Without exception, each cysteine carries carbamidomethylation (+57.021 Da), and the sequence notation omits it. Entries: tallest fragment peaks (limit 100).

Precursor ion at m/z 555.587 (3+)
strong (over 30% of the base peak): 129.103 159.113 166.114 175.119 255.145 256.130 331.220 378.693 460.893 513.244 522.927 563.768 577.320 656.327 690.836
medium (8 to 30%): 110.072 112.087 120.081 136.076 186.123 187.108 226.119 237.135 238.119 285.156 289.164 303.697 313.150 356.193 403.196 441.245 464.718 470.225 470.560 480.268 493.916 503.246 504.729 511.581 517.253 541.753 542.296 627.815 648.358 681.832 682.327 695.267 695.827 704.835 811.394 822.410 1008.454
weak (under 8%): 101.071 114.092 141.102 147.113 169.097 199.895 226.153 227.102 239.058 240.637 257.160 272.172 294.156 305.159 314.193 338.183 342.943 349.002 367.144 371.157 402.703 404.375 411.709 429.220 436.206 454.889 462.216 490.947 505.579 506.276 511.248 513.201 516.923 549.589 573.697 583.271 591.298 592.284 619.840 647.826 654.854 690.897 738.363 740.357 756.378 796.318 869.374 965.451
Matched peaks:
378.693,y5^2+
513.244,y8^2+
522.927,precursor-H3PO4^3+
563.768,y9^2+
159.113,a2
166.114,y2^2+
690.836,y12-H3PO4^2+
656.327,y11^2+
175.119,y1
256.130,b3-H3PO4
331.220,y2
136.076,immonium Y
187.108,b2
695.267,int(PGDFYD)
504.729,y8-NH3^2+
1008.454,y8-NH3
627.815,y10^2+
313.150,b4-H3PO4
112.087,immonium R-NH3
441.245,b5-H3PO4
542.296,b6-H3PO4
120.081,immonium F
811.394,b9-H3PO4
464.718,y7^2+
186.123,int(GK)
756.378,y5
592.284,y4-NH3
429.220,y3-NH3
314.193,y2-NH3
169.097,b2-H2O
371.157,int(TPGD)
738.363,y5-H2O
591.298,y4-H2O
549.589,precursor-H2O^3+
436.206,y6^2+
305.159,y4^2+
Peptide: SVS(ph)GKTPGDFYDRR [fairly high]
PTMs: phosphorylation on S3
Calculated mass: 1663.7355 Da
Source protein: Girdin (CCDC88A, Q3V6T2)
Organism: Homo sapiens
Order not shown by the fragments: S1-V2, Y11-D12

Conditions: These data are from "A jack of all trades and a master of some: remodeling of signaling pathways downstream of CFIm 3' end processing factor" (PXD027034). Source organism: Homo sapiens. The sample: material: cultured cells (cell line). The peptides were measured on Q Exactive HF.